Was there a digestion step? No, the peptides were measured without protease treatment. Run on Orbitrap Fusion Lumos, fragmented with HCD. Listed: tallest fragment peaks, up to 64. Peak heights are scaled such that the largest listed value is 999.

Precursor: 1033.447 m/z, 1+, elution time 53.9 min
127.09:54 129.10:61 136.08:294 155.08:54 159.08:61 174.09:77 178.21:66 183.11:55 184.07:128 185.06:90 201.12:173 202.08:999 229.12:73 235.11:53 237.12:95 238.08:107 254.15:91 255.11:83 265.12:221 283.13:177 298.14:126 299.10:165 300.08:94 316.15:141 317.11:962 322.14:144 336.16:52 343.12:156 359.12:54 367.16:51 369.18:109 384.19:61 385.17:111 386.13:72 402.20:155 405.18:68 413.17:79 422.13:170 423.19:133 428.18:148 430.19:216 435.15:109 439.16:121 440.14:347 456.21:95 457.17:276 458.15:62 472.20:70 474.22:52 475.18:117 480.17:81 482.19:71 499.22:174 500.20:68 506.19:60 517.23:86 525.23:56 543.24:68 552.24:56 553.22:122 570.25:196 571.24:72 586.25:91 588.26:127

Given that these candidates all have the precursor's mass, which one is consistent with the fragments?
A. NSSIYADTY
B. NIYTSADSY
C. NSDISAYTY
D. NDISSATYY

C fits best. The b and y ions that match come to 3 for A, 0 for B, 6 for C and 3 for D.

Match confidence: 99%
Ion assignments: [(202.08, "b2"), (317.11, "b3"), (136.08, "imm. Y"), (265.12, "y2-18"), (430.19, "b4"), (570.25, "b6-18"), (283.13, "y2"), (499.22, "b5-18"), (201.12, "int IS"), (402.20, "a4"), (428.18, "y3-18"), (322.14, "int SAY"), (316.15, "int SDI"), (423.19, "int SAYT"), (588.26, "b6"), (298.14, "int SDI-18"), (586.25, "y5-18"), (517.23, "b5"), (413.17, "b4-17"), (174.09, "a2"), (229.12, "int DI"), (571.24, "b6-17"), (500.20, "b5-17"), (159.08, "int SA"), (183.11, "int IS-18"), (235.11, "int AY"), (336.16, "int AYT")]